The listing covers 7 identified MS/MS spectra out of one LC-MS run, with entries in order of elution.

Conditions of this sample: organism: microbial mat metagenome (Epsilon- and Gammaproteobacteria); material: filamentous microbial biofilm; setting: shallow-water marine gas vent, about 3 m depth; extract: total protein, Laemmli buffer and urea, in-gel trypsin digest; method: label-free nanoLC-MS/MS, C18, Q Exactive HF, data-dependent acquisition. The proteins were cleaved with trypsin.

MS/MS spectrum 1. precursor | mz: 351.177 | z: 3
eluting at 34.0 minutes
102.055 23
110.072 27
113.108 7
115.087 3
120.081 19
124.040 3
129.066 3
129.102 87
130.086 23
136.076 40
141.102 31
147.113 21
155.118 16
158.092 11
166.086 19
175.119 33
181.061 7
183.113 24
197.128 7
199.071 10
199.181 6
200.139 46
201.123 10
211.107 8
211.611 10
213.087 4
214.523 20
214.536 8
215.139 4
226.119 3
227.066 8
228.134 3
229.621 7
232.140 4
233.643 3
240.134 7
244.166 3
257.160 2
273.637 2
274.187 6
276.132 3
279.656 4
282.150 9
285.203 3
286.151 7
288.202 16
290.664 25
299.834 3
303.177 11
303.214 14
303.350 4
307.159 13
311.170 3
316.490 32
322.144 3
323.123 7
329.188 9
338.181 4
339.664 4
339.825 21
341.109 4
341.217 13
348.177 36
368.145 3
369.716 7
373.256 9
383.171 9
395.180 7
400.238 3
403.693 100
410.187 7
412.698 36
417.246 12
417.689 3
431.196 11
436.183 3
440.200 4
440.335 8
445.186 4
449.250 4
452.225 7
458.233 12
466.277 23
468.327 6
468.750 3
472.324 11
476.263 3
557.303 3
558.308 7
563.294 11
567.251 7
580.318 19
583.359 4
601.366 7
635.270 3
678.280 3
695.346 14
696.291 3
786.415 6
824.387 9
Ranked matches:
1. NIEDNYRK (confidence 99%)
Modifications: none
Share of listed intensity explained: 46%
Bond coverage: 6 of 7
Residues the ladder does not order: N1-I2
Identified fragments: imm. E (102.06) | y1-H2O (129.10) | y1-NH3 (130.09) | imm. Y (136.08) | y1 (147.11) | a2 (200.14) | b2-NH3 (211.11) | b2 (228.13) | y3^2 (233.64) | y4-NH3^2 (282.15) | y2-H2O (285.20) | y4^2 (290.66) | y2 (303.21) | y5-NH3^2 (339.66) | y5^2 (348.18) | y6-H2O^2 (403.69) | y6^2 (412.70) | y3-NH3 (449.25) | y3 (466.28) | y4-NH3 (563.29) | y4 (580.32) | y5 (695.35) | y6 (824.39)

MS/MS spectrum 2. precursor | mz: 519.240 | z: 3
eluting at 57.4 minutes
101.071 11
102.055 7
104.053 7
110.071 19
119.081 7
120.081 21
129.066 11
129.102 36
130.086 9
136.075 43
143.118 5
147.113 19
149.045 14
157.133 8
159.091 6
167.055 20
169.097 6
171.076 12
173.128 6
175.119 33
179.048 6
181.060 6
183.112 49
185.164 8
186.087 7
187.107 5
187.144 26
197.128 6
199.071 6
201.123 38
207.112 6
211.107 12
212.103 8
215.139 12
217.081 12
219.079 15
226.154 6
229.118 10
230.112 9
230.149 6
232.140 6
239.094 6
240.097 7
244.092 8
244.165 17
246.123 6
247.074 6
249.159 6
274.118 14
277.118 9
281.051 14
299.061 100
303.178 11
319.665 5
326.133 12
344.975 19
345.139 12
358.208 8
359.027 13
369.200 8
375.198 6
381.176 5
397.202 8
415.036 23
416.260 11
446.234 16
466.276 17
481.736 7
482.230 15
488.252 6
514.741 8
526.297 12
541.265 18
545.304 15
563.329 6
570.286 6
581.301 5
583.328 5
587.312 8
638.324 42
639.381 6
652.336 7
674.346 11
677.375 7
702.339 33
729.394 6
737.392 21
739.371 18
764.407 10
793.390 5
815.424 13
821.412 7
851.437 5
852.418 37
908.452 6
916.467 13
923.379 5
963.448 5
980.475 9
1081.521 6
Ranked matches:
1. EVDMTQDVGDYKR (confidence 99%)
Modifications: none
Share of listed intensity explained: 29%
Bond coverage: 9 of 12
Residues the ladder does not order: E1-V2, D3-M4, Y11-K12
Identified fragments: imm. Q (101.07) | a1 (102.06) | imm. M (104.05) | imm. Y (136.08) | y1 (175.12) | a2 (201.12) | b2-H2O (211.11) | b2 (229.12) | y5^2 (319.67) | b3-H2O (326.13) | int. TQD (345.14) | y6^2 (369.20) | y3 (466.28) | y8-H2O^2 (481.74) | y8-NH3^2 (482.23) | y9^2 (541.27) | y4 (581.30) | y5 (638.32) | y6 (737.39) | y7 (852.42) | y8-NH3 (963.45) | y8 (980.48) | y9 (1081.52)

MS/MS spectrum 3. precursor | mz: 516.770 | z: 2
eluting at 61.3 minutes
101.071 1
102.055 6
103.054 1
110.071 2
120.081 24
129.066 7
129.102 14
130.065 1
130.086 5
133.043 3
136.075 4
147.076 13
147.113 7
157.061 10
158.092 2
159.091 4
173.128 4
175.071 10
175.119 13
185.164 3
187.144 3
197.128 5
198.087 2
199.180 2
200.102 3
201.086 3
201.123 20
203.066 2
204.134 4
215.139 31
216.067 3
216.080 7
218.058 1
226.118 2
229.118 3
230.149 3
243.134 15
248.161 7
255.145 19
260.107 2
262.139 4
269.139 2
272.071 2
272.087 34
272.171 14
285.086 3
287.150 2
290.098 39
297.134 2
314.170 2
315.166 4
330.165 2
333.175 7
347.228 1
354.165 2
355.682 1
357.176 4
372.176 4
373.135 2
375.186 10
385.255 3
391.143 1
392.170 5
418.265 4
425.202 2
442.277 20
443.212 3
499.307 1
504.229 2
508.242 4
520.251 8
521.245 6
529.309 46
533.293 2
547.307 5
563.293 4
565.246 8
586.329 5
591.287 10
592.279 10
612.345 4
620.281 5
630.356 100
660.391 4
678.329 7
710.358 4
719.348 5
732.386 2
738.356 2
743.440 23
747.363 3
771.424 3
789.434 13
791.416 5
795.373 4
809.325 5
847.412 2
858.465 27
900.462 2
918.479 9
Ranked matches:
1. SSDITSGLPR (confidence 99%)
Modifications: none
Share of listed intensity explained: 56%
Bond coverage: 8 of 9
Residues the ladder does not order: none
Identified fragments: a2 (147.08) | b2-H2O (157.06) | y1-NH3 (158.09) | b2 (175.07) | y1 (175.12) | int. IT-CO (187.14) | int. IT-H2O (197.13) | int. DI-CO (201.12) | int. SD (203.07) | int. IT (215.14) | int. DI (229.12) | y2-NH3 (255.15) | b3-H2O (272.09) | y2 (272.17) | b3 (290.10) | int. DIT (330.17) | y3 (385.26) | y4 (442.28) | b5 (504.23) | y5 (529.31) | y6-H2O (612.35) | y6 (630.36) | y7 (743.44) | y8 (858.47)

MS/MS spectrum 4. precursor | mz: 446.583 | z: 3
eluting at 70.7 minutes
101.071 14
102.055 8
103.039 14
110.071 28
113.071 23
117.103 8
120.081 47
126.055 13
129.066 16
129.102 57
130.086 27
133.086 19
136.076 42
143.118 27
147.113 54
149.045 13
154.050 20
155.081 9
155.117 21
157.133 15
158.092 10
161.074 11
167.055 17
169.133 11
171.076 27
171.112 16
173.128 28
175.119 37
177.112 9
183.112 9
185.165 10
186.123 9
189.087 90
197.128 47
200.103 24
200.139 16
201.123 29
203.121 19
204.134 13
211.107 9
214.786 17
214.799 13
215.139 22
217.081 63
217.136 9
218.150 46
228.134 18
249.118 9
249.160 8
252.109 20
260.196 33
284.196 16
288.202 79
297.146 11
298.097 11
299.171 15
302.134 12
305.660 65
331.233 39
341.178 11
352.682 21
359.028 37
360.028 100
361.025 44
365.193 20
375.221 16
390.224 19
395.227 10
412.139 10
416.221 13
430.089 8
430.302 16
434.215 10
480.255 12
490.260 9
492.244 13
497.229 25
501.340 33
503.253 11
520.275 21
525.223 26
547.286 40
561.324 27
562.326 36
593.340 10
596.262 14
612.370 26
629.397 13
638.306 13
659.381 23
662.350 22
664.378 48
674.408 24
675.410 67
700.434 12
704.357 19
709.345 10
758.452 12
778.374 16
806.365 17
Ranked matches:
1. INHC[+57.0215]IAQAVLAK (confidence 99%)
Modifications: carbamidomethylation on C4
Share of listed intensity explained: 24%
Bond coverage: 10 of 11
Residues the ladder does not order: I1-N2
Identified fragments: imm. Q (101.07) | imm. H (110.07) | y1-H2O (129.10) | y1-NH3 (130.09) | y1 (147.11) | a2 (200.14) | y2-NH3 (201.12) | b2-NH3 (211.11) | y2 (218.15) | b2 (228.13) | int. AVL (284.20) | int. QAV (299.17) | y3 (331.23) | b3 (365.19) | int. NHC[+57.0215] (412.14) | y4 (430.30) | a4 (497.23) | y5 (501.34) | b4 (525.22) | y6-NH3 (612.37) | y6 (629.40) | b5 (638.31) | y7 (700.43) | b6 (709.35)

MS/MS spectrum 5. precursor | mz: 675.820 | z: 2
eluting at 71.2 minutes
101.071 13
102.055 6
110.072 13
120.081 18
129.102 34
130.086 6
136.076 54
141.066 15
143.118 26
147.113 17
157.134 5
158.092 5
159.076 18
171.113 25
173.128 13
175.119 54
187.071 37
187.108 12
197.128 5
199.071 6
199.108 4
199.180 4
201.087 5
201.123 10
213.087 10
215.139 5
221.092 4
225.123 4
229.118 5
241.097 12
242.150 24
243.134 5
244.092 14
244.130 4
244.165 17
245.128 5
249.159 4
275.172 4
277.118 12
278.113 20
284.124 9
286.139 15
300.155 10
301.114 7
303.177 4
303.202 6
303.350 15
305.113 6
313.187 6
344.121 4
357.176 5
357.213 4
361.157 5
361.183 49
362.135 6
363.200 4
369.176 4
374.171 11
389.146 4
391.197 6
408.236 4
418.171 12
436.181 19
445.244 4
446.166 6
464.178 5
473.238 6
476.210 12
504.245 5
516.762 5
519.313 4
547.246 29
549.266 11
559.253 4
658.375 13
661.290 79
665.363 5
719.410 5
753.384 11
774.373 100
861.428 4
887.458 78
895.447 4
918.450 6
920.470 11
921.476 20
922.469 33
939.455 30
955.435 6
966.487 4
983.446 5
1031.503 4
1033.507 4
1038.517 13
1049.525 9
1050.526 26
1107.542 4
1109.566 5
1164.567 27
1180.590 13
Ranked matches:
1. GEGGYLINGEGER (confidence 99%)
Modifications: none
Share of listed intensity explained: 48%
Bond coverage: 9 of 12
Residues the ladder does not order: G1-E2, G9-E10, G11-E12
Identified fragments: imm. E (102.06) | imm. Y (136.08) | y1-NH3 (158.09) | a2 (159.08) | y1 (175.12) | b2 (187.07) | int. GY (221.09) | b3 (244.09) | int. GGY (278.11) | b4 (301.11) | y3 (361.18) | int. GGYL (391.20) | a5 (436.18) | b5-H2O (446.17) | b5 (464.18) | y9-H2O^2 (516.76) | y5 (547.25) | b6-H2O (559.25) | y6 (661.29) | y7 (774.37) | y8 (887.46) | y9 (1050.53) | y10 (1107.54) | y11 (1164.57)

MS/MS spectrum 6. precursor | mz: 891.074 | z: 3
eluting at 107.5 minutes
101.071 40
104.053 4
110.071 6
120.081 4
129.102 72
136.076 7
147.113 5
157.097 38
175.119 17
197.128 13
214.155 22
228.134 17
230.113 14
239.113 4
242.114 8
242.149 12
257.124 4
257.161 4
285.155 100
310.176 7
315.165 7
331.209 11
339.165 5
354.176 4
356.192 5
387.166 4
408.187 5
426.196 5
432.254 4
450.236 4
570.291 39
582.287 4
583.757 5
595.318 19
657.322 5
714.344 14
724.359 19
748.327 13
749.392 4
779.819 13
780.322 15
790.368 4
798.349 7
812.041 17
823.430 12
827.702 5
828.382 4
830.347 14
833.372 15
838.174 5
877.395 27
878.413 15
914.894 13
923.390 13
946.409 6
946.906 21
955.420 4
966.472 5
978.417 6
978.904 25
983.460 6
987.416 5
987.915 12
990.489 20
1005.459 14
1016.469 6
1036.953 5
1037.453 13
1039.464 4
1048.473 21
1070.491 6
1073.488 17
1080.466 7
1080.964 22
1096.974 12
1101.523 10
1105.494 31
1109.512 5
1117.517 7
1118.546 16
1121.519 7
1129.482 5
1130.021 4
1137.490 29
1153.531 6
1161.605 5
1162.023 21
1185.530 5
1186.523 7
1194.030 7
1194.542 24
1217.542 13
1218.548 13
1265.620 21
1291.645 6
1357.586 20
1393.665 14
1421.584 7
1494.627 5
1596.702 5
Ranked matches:
1. GVQLNSVQWTHGM[+15.9949]M[+15.9949]SC[+57.0215]VEYTGVR (confidence 99%)
Modifications: oxidation on M13, oxidation on M14 and carbamidomethylation on C16
Share of listed intensity explained: 53%
Bond coverage: 18 of 22
Residues the ladder does not order: G1-V2, G12-M14, G21-V22
Identified fragments: imm. Q (101.07) | imm. M (104.05) | imm. H (110.07) | a2 (129.10) | imm. Y (136.08) | b2 (157.10) | y1 (175.12) | int. QL-CO (214.16) | int. VQ (228.13) | int. TH (239.11) | int. QL (242.15) | a3 (257.16) | b3 (285.16) | int. LNS (315.17) | y3 (331.21) | int. QLN (356.19) | y4 (432.25) | b6-NH3 (582.29) | y5 (595.32) | y6 (724.36) | y13^2 (779.82) | y13^2 isotope (780.32) | y14-CH4SO^2 (798.35) | y7 (823.43) | y14^2 (830.35) | y15^2 (923.39) | y16-CH4SO^2 (955.42) | y16-H2O^2 (978.42) | y16-NH3^2 (978.90) | y8 (983.46) | y16^2 (987.42) | y16^2 isotope (987.92) | y17^2 (1036.95) | y18-CH4SO^2 (1048.47) | y9 (1070.49) | y18^2 (1080.47) | y19-CH4SO^2 (1105.49) | y19^2 (1137.49) | y10-CH4SO (1153.53) | y20^2 (1194.03) | y12-CH4SO (1357.59) | y12 (1421.58)

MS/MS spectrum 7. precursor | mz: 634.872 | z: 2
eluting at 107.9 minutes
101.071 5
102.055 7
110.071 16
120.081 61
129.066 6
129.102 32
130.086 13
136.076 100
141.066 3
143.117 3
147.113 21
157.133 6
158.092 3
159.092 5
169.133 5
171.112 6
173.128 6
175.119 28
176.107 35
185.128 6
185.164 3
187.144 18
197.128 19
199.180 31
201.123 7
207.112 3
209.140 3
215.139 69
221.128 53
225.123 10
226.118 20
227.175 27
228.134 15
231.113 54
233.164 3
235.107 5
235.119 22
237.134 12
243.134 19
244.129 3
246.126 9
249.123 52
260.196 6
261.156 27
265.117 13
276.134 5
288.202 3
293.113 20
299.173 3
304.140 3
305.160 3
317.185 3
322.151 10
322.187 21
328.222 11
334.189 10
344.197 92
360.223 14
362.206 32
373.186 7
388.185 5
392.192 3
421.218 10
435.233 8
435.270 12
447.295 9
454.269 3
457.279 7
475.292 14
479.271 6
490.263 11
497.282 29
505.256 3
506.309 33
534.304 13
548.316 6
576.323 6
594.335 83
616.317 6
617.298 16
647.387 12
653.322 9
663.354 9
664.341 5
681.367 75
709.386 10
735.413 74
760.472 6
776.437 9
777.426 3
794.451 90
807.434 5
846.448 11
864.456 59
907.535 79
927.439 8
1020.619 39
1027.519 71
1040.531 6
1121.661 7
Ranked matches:
1. FTILISPHVNK (confidence 99%)
Modifications: none
Share of listed intensity explained: 61%
Bond coverage: 10 of 10
Residues the ladder does not order: none
Identified fragments: imm. H (110.07) | imm. F (120.08) | y1-H2O (129.10) | y1-NH3 (130.09) | y1 (147.11) | int. IS-CO (173.13) | int. TI-CO (187.14) | int. TI-H2O (197.13) | int. IL-CO (199.18) | int. IS (201.12) | int. HV-CO (209.14) | int. TI (215.14) | a2 (221.13) | int. IL (227.18) | b2-H2O (231.11) | int. PH (235.12) | int. HV (237.13) | y2-NH3 (244.13) | b2 (249.12) | y2 (261.16) | int. SPH-H2O (304.14) | int. SPH (322.15) | int. TIL (328.22) | int. PHV (334.19) | b3-H2O (344.20) | y3 (360.22) | b3 (362.21) | int. SPHV (421.22) | int. ISPH (435.23) | a4 (447.30) | y8^2 (454.27) | b4-H2O (457.28) | b4 (475.29) | y4-H2O (479.27) | y4 (497.28) | y5 (594.34) | y6-H2O (663.35) | y6-NH3 (664.34) | y6 (681.37) | y7-H2O (776.44) | y7-NH3 (777.43) | y7 (794.45) | y8 (907.54) | y9 (1020.62) | y10 (1121.66)